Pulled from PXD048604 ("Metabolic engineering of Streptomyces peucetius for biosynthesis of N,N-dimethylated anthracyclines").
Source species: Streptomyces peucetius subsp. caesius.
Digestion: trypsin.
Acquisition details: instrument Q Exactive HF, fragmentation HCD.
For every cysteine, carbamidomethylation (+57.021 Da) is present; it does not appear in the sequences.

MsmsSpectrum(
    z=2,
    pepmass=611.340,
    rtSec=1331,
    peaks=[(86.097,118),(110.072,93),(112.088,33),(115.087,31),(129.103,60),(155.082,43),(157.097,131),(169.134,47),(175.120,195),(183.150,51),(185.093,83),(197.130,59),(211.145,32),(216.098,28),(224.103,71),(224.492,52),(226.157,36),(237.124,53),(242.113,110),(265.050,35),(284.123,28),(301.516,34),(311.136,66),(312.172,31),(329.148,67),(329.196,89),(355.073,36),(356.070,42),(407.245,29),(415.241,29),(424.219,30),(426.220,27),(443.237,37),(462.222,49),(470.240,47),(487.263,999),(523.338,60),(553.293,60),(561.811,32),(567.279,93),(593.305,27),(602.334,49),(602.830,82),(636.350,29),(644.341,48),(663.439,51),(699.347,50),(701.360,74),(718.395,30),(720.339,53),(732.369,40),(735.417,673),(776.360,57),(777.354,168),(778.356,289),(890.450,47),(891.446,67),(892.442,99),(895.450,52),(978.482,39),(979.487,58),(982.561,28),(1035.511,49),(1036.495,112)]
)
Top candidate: VPIGRPDPNTR
Match confidence: near certain
Elemental formula: C52H88N18O16 | Calculated mass: 1220.6626 Da | Cleavages seen: 5 of 10 | Protein match: Amino acid adenylation domain-containing protein (OGH68_30815, A0ABY6IFC3) | Position in protein: 4031-4041 | Species: Streptomyces peucetius | Stretches of unproven order: I3-R5, P6-D7, P8-T10
Fragment ions: 487.26 [y4]; 735.42 [b7]; 175.12 [y1]; 86.10 [imm L/I]; 602.83 [precursor-NH3^2]; 553.29 [y10-NH3^2]; 523.34 [b5]; 197.13 [b2]; 895.45 [y8-NH3]; 183.15 [internal PI-CO]; 699.35 [y6]; 602.33 [precursor-H2O^2]; 169.13 [a2]; 470.24 [y4-NH3]; 112.09 [imm R-NH3]; 561.81 [y10^2]; 211.15 [internal PI]; 718.40 [b7-NH3]; 636.35 [internal PIGRPD]; 216.10 [internal NT]